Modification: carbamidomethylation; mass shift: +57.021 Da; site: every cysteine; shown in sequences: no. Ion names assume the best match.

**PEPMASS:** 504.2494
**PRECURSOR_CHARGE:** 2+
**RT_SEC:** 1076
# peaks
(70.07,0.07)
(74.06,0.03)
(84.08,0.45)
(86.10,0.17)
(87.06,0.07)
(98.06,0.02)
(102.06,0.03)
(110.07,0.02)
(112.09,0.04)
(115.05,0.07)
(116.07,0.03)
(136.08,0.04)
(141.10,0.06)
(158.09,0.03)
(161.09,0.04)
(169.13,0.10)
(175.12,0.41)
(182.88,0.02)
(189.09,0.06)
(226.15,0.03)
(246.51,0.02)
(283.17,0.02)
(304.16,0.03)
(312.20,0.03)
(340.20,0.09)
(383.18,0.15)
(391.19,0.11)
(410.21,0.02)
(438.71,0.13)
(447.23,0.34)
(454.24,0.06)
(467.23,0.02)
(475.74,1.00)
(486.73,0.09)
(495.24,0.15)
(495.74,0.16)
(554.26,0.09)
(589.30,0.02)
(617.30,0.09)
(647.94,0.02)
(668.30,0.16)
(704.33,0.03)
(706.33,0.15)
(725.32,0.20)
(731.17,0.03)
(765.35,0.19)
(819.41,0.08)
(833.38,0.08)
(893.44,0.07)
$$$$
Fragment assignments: 175.12 = y1 +R, 304.16 = y2 +E, 706.33 = y4 +CK(+114.04), 819.41 = y5 +I, 410.21 = y5++, 189.09 = b2 +TS, 704.33 = b5 +ICK(+114.04), 833.38 = b6 +E, 158.09 = y1-NH3, 74.06 = a1, 161.09 = a2, 495.24 = prec-H2O++, 495.74 = prec-NH3++, 86.10 = immonium L/I, 102.06 = immonium E, 112.09 = immonium R-NH3
Shortlist:
1. TSICK(+114.04)ER (confidence 90%)
Modifications: a diglycine remnant of ubiquitin on K5; Share of listed intensity explained: 28%; Backbone bonds with an ion: 4 of 6; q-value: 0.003; Precursor neutral mass: 1006.484 Da; Order not shown by the fragments: T1-S2, C4-K5

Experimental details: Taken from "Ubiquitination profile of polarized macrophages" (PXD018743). The sample was obtained from Mus musculus. Sample conditions: material: macrophages; treatment: lipopolysaccharide; extract: K-ε-GG ubiquitin remnant peptide enrichment. The protease used was trypsin. Fragmentation by HCD; spectra measured on Q Exactive.